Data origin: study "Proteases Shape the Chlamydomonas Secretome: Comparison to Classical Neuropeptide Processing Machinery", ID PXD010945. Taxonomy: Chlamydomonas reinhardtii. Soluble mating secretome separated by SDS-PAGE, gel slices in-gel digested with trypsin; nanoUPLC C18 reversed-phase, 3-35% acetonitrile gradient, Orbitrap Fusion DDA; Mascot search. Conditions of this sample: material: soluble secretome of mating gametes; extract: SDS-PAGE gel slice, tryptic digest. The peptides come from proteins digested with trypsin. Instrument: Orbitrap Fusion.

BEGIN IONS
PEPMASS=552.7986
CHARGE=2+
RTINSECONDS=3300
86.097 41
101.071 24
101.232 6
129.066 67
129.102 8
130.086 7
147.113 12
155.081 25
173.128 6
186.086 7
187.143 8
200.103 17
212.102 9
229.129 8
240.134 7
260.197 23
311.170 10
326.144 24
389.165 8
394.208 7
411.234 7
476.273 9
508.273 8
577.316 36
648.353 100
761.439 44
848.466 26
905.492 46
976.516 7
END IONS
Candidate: AGAGSIATSELK
Match confidence: secure
Modifications: none; Mass error: +0.4 ppm; Explained intensity: 85%; Protein: EF-hand domain-containing protein (CHLRE_03g150300v5, A8J2Q0); Protein positions: 92-103; Taxon: Chlamydomonas reinhardtii
Ion assignments: 147.113 is y1, 260.197 is y2, 476.273 is y4, 577.316 is y5, 648.353 is y6, 761.439 is y7, 848.466 is y8, 905.492 is y9, 976.516 is y10, 129.066 is b2, 200.103 is b3, 129.102 is y1-H2O, 130.086 is y1-NH3, 508.273 is y11-H2O^2, 326.144 is b5-H2O, 101.071 is a2, 186.086 is int(GAG), 389.165 is int(ATSE), 86.097 is imm(L/I)